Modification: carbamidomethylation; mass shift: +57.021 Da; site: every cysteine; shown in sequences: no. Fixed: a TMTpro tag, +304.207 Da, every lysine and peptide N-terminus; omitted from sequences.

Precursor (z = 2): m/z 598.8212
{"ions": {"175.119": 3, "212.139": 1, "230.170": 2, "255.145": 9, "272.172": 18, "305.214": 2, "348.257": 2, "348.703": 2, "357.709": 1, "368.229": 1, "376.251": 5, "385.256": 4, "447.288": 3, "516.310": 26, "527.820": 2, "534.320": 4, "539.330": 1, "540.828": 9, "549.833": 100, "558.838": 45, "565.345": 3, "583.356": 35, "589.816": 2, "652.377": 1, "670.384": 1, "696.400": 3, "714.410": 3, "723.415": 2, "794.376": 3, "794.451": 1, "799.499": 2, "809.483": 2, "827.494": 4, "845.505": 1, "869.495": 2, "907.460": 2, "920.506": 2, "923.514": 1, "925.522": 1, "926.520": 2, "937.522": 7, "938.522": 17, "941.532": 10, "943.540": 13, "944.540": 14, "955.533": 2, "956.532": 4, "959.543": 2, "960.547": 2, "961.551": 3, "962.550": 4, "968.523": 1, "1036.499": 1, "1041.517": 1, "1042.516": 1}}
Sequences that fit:
* AAS(ph)PTLPR: 0.99
PTMs: phosphorylation on S3; Calculated monoisotopic mass: 1195.6287 Da; Precursor mass error: -0.7 ppm; Intensity explained: 57%; Cleavages seen: 6 of 7; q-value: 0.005; Protein match: Envoplakin (Evpl, Q9D952); Observed mass: 1195.628 Da
Peak identities:
m/z 549.833: precursor-H3PO4++
m/z 583.356: y5
m/z 516.310: b3-H3PO4
m/z 272.172: y2
m/z 255.145: y2-NH3
m/z 376.251: b1
m/z 827.494: b6-H3PO4
m/z 385.256: y3
m/z 714.410: b5-H3PO4
m/z 175.119: y1
m/z 447.288: b2
m/z 565.345: y5-H2O
m/z 794.376: b5-H2O
m/z 723.415: y7-H3PO4
m/z 589.816: precursor-H2O++
m/z 348.257: a1
m/z 907.460: b6-H2O
m/z 305.214: tag ion
m/z 652.377: y6-H3PO4
m/z 368.229: y3-NH3

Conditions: Sampled organism(s): Mus musculus. Sample conditions: strain: Collaborative Cross strains (mixed in multiplex); material: kidney; treatment: fasted 6 hours; extract: Fe-NTA phosphopeptide enrichment; multiplexed samples: male and female mice of 58 Collaborative Cross strains plus pooled reference. The proteins were cleaved with trypsin. Which fragmentation method? HCD.